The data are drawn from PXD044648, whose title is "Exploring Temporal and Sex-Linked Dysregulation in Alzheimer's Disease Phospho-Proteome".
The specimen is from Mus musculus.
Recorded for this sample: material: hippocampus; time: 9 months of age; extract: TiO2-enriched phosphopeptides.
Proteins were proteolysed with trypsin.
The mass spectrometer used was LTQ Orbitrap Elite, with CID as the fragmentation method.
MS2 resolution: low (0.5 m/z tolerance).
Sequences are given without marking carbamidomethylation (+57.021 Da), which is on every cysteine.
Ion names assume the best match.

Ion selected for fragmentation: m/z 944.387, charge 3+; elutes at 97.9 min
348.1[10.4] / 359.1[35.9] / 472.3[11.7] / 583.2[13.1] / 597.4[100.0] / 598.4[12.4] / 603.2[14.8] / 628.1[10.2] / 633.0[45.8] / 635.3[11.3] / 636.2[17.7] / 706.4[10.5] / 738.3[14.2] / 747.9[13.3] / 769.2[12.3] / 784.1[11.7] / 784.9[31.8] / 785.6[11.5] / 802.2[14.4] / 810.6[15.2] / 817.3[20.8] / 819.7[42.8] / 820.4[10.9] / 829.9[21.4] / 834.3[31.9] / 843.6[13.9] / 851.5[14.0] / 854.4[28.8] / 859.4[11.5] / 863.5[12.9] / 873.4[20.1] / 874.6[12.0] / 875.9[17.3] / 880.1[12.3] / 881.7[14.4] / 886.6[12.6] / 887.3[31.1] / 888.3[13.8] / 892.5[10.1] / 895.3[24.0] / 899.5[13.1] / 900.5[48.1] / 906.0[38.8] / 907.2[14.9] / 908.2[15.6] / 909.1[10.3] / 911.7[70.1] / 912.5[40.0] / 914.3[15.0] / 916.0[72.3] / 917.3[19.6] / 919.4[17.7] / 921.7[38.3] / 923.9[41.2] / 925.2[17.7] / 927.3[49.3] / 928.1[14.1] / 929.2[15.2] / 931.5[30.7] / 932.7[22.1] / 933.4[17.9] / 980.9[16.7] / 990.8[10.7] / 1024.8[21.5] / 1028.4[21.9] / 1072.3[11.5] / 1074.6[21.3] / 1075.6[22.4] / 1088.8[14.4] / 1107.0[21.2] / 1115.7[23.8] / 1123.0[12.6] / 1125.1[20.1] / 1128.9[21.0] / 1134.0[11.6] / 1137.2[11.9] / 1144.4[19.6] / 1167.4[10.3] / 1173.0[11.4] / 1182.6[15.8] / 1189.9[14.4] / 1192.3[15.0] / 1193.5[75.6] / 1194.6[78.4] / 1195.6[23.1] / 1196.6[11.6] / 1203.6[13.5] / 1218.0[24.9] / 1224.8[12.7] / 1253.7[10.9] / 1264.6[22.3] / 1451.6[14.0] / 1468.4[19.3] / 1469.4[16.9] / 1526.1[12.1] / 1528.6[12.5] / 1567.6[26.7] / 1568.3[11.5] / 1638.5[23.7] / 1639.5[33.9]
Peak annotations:
359.1	y3
472.3	y4
583.2	b5
597.4	y10++
633.0	y11++
706.4	y6
819.7	b14++
911.7	p-H3PO4+++
923.9	b16-H2O++
1125.1	y19++
1137.2	b19++
1189.9	y20++
1192.3	b10-H2O
1193.5	y10
1253.7	y21++
1264.6	y11
1468.4	b12
1469.4	b12 isotope
1567.6	b13
1638.5	b14
First choice: [Gln->pyro-Glu]-QITQEDDDS[Phospho]DEEVAPENFFSLPDK
Chance of being right: 60%
Alternative assignments: [Gln->pyro-Glu]-QIT[Phospho]QEDDDSDEEVAPENFFSLPDK [25%]
These differ only in where the modification sits.
Source protein: Papillary Renal Cell carcinoma (Translocation-associated) (Prcc, Q9EQC8); Location: 259-282; Measured neutral mass: 2830.139 Da